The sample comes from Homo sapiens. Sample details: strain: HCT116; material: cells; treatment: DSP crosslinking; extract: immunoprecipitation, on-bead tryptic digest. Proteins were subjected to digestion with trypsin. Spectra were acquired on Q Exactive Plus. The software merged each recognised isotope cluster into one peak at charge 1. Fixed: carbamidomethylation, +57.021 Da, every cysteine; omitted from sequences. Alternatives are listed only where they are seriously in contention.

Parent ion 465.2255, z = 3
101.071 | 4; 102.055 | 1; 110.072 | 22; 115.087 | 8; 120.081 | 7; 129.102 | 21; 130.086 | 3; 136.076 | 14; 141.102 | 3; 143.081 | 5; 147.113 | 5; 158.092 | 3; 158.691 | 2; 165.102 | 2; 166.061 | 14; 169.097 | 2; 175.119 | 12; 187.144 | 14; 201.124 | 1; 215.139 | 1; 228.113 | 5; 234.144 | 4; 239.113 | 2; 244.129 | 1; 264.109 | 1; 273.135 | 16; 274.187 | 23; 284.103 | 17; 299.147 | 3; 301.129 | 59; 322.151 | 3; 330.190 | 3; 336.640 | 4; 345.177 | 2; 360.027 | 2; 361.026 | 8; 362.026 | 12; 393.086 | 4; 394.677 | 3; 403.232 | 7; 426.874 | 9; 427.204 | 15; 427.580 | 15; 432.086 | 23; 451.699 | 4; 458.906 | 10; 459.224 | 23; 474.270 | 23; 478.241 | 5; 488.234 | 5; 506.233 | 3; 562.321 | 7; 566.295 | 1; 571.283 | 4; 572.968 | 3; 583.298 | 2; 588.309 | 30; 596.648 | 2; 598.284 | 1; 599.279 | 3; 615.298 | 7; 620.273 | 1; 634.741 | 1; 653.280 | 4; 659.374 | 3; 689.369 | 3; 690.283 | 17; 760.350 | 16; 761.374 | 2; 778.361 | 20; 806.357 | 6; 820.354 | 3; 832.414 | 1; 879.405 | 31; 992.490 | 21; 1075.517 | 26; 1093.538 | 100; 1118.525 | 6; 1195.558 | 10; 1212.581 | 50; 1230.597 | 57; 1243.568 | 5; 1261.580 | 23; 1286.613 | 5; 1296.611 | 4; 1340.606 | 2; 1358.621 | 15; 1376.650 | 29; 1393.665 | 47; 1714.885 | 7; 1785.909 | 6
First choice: YHTIN(-nh3)GHNAEVR
Assignment confidence: 0.70
Close rivals: something else (0.30)
Measured neutral mass: 1392.655 Da
Peak annotations:
- imm. E, 102.055
- imm. H, 110.072
- imm. Y, 136.076
- y1-NH3, 158.092
- y1, 175.119
- int TI-CO, 187.144
- int TI, 215.139
- int HT, 239.113
- a2, 273.135
- y2, 274.187
- b2, 301.129
- b7-H2O^2+, 394.677
- y3, 403.232
- b8-H2O^2+, 451.699
- prec-H2O^3+, 459.224
- y4, 474.270
- y9-NH3^2+, 488.234
- y5-NH3, 571.283
- y5, 588.309
- a7, 778.361
- b7, 806.357
- y8, 879.405
- y9, 992.490
- y10-H2O, 1075.517
- y10, 1093.538
- y11-H2O, 1212.581
- y11, 1230.597
- prec, 1393.665